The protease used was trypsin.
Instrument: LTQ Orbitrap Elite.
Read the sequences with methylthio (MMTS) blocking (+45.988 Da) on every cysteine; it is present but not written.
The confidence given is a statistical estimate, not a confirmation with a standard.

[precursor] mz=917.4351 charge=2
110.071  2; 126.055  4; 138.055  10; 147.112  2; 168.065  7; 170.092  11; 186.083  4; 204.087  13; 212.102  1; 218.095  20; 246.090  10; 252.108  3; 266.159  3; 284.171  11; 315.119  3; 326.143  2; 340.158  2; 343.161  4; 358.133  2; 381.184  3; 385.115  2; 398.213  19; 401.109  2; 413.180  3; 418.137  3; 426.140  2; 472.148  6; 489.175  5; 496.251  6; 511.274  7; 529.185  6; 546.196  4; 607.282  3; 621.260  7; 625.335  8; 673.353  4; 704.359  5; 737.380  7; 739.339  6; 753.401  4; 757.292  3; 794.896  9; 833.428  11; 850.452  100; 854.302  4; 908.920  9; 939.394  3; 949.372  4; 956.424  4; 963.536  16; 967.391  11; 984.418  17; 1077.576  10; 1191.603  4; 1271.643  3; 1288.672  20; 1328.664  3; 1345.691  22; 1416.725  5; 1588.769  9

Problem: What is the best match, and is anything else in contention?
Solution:
1. NMN(+0.98)GAGPNNLPQNINHK, probability 98%

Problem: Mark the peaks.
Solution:
110.071,immonium H
147.112,y1
212.102,PN internal
218.095,a2
246.090,b2
252.108,NH internal
266.159,y2-H2O
284.171,y2
326.143,PNN internal
340.158,PQN internal
381.184,y3-NH3
398.213,y3
401.109,b4-NH3
418.137,b4
472.148,b5-NH3
489.175,b5
546.196,b6
625.335,y5
673.353,y12(2+)
737.380,y14(2+)
753.401,y6
757.292,b8
794.896,y15(2+)
833.428,y7-NH3
850.452,y7
854.302,b9-NH3
908.920,parent-NH3(2+)
956.424,a10
963.536,y8
967.391,b10-NH3
984.418,b10
1077.576,y9
1271.643,y11-NH3
1288.672,y11
1328.664,y12-NH3
1345.691,y12
1416.725,y13
1588.769,y15

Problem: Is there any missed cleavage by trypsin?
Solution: No.

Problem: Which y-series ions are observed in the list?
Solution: y1, y2, y3, y5, y6, y7, y8, y9, y11, y12, y13, y14 and y15.

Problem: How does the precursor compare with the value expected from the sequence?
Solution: Theoretical m/z = 917.4367, thus error = -1.7 ppm.